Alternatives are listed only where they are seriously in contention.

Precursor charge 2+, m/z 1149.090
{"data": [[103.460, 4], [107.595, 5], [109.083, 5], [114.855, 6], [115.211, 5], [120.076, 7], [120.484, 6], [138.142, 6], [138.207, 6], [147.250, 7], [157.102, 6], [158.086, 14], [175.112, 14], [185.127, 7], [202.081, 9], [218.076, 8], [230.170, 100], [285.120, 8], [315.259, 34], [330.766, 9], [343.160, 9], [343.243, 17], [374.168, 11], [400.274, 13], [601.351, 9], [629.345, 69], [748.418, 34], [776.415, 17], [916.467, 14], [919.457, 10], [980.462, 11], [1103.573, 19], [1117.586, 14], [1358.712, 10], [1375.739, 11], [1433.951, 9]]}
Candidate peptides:
1. [TMT6plex]-LGNDFM[Oxidation]GITLASSQAVSNAR, probability 0.90
Modifications: a TMT 6/10/11-plex tag on the N-terminus and oxidation on M6
Calculated monoisotopic mass: 2296.1684 Da
Share of listed intensity explained: 63%
Backbone bonds with an ion: 6 of 19
Protein: Glyoxalase domain-containing protein 4 (GLOD4, Q9HC38)
Precursor neutral mass: 2296.165 Da
Assignments:
cleaved tag: 230.170
a_1: 315.259
internal ASSQ: 374.168
b_2: 400.274
a_4: 601.351
b_4: 629.345
a_5: 748.418
b_5: 776.415
b_7-CH4SO: 916.467
y_9: 919.457
b_7: 980.462
y_11: 1103.573

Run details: The specimen is from Homo sapiens. Recorded for this sample: material: secretome (cell culture supernatant). Protein digestion was performed with trypsin. Acquisition instrument: Q Exactive.